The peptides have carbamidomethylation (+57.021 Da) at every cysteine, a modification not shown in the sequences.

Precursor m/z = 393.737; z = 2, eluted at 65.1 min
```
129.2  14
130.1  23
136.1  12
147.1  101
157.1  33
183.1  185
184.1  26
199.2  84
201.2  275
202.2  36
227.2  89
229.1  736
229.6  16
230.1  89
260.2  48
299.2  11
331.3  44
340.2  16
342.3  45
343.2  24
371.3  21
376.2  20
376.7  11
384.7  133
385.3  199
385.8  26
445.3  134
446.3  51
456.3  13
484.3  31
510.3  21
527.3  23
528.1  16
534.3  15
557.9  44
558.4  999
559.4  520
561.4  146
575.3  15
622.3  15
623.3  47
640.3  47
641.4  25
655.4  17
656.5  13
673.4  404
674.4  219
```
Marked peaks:
| m/z | ion |
|---|---|
| 558.4 | y5 |
| 229.1 | b2 |
| 673.4 | y6 |
| 201.2 | a2 |
| 674.4 | y6 M+1 |
| 445.3 | y4 |
| 384.7 | p-H2O++ |
| 147.1 | y1 |
| 446.3 | y4 M+1 |
| 260.2 | y2 |
| 640.3 | b6 |
| 623.3 | b6-NH3 |
| 342.3 | b3 |
| 331.3 | y3 |
| 641.4 | b6 M+1 |
| 130.1 | y1-NH3 |
| 527.3 | b5 |
| 510.3 | b5-NH3 |
Peptide call: LDLNALK
Posterior probability: 99%
Mods: none
Monoisotopic mass: 785.4647 Da
Explained intensity: 66%
Bond coverage: 6 of 6
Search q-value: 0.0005
Species: Prymnesium parvum
Measured neutral mass: 785.459 Da
Residues the ladder does not order: none

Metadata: The sample material stems from Prymnesium parvum. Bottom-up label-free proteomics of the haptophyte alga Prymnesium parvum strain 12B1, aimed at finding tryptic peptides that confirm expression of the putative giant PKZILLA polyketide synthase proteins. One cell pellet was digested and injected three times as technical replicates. Sample conditions: strain: 12B1; material: lyophilized cell pellet; extract: tryptic peptides (urea/SDS lysate). The protease used was trypsin. Fragmentation was carried out by CID, with Orbitrap Fusion as the instrument. Fragment masses are of low resolution, good to about 0.5 m/z.